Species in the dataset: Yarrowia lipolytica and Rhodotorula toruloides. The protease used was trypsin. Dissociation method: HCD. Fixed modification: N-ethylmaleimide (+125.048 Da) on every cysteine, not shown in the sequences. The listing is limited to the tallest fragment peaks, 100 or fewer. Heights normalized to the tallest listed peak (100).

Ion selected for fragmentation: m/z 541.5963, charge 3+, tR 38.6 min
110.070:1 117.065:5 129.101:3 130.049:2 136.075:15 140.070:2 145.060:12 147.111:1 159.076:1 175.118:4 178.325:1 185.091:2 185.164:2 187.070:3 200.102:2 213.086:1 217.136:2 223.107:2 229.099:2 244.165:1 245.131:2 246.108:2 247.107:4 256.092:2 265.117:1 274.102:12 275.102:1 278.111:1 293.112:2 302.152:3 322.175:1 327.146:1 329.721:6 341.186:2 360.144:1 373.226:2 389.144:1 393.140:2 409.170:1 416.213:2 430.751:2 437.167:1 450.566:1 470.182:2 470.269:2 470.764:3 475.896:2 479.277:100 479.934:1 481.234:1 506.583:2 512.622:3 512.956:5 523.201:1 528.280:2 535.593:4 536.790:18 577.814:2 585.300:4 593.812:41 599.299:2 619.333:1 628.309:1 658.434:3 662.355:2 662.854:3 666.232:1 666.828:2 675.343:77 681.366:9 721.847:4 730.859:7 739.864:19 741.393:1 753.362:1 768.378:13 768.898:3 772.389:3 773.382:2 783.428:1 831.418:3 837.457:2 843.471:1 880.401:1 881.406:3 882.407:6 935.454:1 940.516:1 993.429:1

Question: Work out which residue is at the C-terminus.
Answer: R (arginine).

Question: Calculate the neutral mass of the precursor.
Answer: Taking the proton mass 1.00728 off the m/z and then multiplying by 3 gives 1621.767 Da.

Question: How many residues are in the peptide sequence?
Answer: 14 residues.

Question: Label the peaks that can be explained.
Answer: 117.065 is a2+, 136.075 is imm. Y, 145.060 is b2+, 159.076 is int GE-CO, 175.118 is y1+, 185.091 is int PS, 187.070 is int GE, 213.086 is int DP, 246.108 is a3+, 256.092 is b3-H2O+, 265.117 is int EY-CO, 274.102 is b3+, 275.102 is int EY-H2O, 278.111 is int YN, 293.112 is int EY, 329.721 is y5++, 393.140 is int YND, 409.170 is a4+, 430.751 is y7++, 437.167 is b4+, 450.566 is y11+++, 470.269 is y8-H2O++, 470.764 is y8-NH3++, 479.277 is y8++, 528.280 is y9-NH3++, 535.593 is precursor-H2O+++, 536.790 is y9++, 585.300 is y10-NH3++, 593.812 is y10++, 658.434 is y5+, 666.232 is b6+, 666.828 is y11-NH3++, 675.343 is y11++, 730.859 is y12-H2O++, 739.864 is y12++, 768.378 is y13++, 843.471 is y7-NH3+, 940.516 is y8-NH3+

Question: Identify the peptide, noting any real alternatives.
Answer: SGEYNDPSDLTLRR (very strong)